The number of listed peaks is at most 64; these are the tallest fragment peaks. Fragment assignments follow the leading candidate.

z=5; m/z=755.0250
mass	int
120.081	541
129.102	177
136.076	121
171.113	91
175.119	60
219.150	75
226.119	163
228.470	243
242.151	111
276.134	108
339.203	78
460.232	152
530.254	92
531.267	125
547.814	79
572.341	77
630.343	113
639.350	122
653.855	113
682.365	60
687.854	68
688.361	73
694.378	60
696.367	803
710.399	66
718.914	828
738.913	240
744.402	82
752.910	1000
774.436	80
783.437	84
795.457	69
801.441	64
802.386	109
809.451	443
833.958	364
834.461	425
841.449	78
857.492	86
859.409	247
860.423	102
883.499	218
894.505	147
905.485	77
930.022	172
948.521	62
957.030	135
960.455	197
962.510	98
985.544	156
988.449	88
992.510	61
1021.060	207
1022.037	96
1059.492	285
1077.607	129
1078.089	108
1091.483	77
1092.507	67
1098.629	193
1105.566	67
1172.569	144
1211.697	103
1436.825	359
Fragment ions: 572.34 y5+ | 857.49 y7+ +ER | 985.54 y8+ +Q | 1098.63 y9+ +I | 1436.83 y12+ +PQI | 718.91 y12++ | 783.44 y13++ +E | 833.96 y14++ +T | 883.50 y15++ +V | 957.03 y16++ +F | 1021.06 y18++ +GA | 1077.61 y19++ +I | 948.52 b9+ | 639.35 b12++ +VTE | 696.37 b13++ +N | 752.91 b14++ +L | 809.45 b15++ +I | 894.51 b17++ +IG | 930.02 b18++ +A | 129.10 y1-H2O+ | 710.40 y12-NH3++ | 774.44 y13-H2O++ | 630.34 b12-H2O++ | 687.85 b13-NH3++ | 744.40 b14-NH3++ | 171.11 int(IG) | 226.12 int(PQ) | 242.15 int(QI) | 276.13 int(GAF) | 339.20 int(PQI) | 120.08 imm. F | 688.36 b13-NH3++ isotope | 834.46 y14++ isotope
Proposed peptide: KASLPNLSHVTENLIIGAFVTEPQIIQERPLTNK (confidence 99%)
Mods: none | Calculated mass: 3770.0731 Da | Cleavages seen: 16 of 33 | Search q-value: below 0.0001 | Organism: Homo sapiens | Neutral mass: 3770.089 Da

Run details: Biological source: Homo sapiens. The sample: strain: HEK-293T; material: nuclear extract; extract: mNeonGreen-Trap immunoprecipitation. Protease for the digest: trypsin. The spectra come from Orbitrap Exploris 480, and fragmentation was by HCD.